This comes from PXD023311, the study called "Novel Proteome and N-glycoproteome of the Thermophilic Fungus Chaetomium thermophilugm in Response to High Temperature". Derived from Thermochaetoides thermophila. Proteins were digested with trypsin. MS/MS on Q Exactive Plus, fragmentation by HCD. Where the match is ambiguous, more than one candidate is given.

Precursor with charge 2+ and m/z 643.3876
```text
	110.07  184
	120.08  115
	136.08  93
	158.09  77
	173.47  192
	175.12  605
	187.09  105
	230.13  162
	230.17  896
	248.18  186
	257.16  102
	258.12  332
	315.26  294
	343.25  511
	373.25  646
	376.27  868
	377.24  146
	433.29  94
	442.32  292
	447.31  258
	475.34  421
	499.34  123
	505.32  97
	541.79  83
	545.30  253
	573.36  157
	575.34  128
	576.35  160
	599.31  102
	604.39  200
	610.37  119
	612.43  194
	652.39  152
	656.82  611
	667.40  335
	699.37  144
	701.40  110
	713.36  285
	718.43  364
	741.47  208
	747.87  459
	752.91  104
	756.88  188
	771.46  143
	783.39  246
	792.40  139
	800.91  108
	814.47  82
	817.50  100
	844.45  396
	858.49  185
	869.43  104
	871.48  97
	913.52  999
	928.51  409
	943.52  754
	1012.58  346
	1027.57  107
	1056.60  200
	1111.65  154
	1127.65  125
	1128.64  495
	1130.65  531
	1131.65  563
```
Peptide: [TMT6plex]-IVGLEGDVVR
How sure: 99%
Modified residues: a TMT 6/10/11-plex tag on the N-terminus; Chemical formula: C54[13C]4H101N14[15N]O17; Theoretical neutral mass: 1284.7604 Da; Explained intensity: 39%; Protein match: Mitochondrial inner membrane protease subunit 2 (CTHT_0032750, G0S598)
Labelled peaks:
y1-NH3	158.09
y1	175.12
cleaved tag	230.17
y2-NH3	257.16
a1	315.26
b1	343.25
y3	373.25
b2	442.32
b3	499.34
y5	545.30
b4	612.43
b5	741.47
y8	844.45
b7	913.52
y9	943.52
b8	1012.58
b9	1111.65